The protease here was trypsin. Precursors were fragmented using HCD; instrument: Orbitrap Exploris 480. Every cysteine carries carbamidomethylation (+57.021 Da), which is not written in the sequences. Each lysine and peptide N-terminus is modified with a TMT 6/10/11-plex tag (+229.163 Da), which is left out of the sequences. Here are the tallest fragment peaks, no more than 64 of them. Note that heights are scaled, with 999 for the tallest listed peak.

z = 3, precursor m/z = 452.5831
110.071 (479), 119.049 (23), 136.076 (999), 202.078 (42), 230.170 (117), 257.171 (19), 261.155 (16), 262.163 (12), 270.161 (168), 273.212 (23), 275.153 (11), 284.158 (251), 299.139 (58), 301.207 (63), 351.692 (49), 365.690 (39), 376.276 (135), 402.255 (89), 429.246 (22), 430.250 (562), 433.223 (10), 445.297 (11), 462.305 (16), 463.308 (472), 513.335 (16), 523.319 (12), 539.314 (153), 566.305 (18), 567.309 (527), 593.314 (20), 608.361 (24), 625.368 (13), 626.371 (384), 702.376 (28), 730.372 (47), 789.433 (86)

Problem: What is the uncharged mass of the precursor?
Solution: 1354.727 Da, calculated as (m/z − 1.00728) × 3.

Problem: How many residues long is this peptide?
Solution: The peptide is 7 residues long.

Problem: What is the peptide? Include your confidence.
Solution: AEHYYSK
ID confidence: 0.99

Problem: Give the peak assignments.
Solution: y1 376.276, y2 463.308, y3 626.371, y4 789.433, b1 301.207, b2 430.250, b3 567.309, b3^2 284.158, b4 730.372, b4^2 365.690, y2-H2O 445.297, y3-H2O 608.361, b3-H2O^2 275.153, a1 273.212, a2 402.255, a3 539.314, a4 702.376, immonium H 110.071, immonium Y 136.076, cleaved tag 230.170

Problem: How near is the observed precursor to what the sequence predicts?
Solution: Against the calculated m/z of 452.5835, the error is -0.9 ppm.

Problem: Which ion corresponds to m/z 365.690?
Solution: You are looking at b4^2 at m/z 365.690, which corresponds to the first 4 residues (AEHY), charge 2+.

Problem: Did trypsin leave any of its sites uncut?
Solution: Missed cleavages: none.